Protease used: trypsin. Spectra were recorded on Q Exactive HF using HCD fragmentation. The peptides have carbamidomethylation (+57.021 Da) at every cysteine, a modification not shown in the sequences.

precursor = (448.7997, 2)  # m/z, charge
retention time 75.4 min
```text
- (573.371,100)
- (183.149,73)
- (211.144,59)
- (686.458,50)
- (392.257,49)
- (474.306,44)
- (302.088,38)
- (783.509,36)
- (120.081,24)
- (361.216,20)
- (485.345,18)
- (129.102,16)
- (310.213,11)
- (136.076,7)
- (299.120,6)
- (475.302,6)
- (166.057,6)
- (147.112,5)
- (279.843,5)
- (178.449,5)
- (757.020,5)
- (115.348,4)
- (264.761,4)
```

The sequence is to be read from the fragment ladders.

A precursor at m/z 448.7997 with charge 2+ means a neutral mass of 895.585 Da.

The y-ion series, read from the C-terminus, with a start of 19.018 (water plus a proton):
y ion 361.216: +342.198 = possibly R + W (order not shown)
y ion 474.306: +113.090 = L/I
y ion 573.371: +99.065 = V
y ion 686.458: +113.087 = L/I
y ion 783.509: +97.051 = P
Last y ion to whole peptide (MH+): 113.08 = L/I

Combined: LPLVL[342.198 Da]. These steps give only the mass of each gap. L = Leu or Ile.

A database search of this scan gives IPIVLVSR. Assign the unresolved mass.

VSR accounts for the 342.198 gap (calc. 342.202).
Total: 895.585 Da calculated, 895.585 Da from the precursor.

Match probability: 0.99
Ions assigned:
m/z 573.371: y5
m/z 183.149: a2
m/z 211.144: b2
m/z 686.458: y6
m/z 392.257: y7^2
m/z 474.306: y4
m/z 783.509: y7
m/z 361.216: y3
m/z 310.213: PIV internal